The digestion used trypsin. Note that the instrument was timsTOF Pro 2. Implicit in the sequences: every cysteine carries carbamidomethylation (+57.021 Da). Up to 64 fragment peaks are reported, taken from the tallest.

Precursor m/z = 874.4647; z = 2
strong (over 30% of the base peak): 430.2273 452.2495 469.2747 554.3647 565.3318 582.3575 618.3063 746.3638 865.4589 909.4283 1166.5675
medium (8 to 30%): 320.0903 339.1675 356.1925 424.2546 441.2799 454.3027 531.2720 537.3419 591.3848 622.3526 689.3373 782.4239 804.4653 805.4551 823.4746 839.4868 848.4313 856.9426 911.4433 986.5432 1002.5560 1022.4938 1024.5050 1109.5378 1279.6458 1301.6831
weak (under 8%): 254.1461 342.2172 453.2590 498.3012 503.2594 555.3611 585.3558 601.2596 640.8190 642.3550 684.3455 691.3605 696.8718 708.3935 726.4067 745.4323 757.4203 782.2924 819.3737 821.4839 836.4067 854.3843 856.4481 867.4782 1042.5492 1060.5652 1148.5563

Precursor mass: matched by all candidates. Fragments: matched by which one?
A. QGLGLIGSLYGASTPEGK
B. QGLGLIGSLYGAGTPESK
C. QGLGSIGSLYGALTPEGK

A, namely QGLGLIGSLYGASTPEGK. Compare the matched b and y ions: 16 for A, 14 for B and 4 for C.

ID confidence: 0.99
Marked peaks: 339.1675 (b4-NH3); 356.1925 (b4); 430.2273 (y4); 441.2799 (a5); 452.2495 (b5-NH3); 469.2747 (b5); 531.2720 (y5); 554.3647 (a6); 565.3318 (b6-NH3); 582.3575 (b6); 618.3063 (y6); 622.3526 (b7-NH3); 689.3373 (y7); 696.8718 (y14^2); 708.3935 (b8-H2O); 726.4067 (b8); 746.3638 (y8); 821.4839 (b9-H2O); 839.4868 (b9); 865.4589 (precursor-H2O^2); 909.4283 (y9); 1002.5560 (b10); 1022.4938 (y10); 1042.5492 (b11-NH3); 1109.5378 (y11); 1148.5563 (y12-H2O); 1166.5675 (y12); 1279.6458 (y13); 1301.6831 (b14-NH3)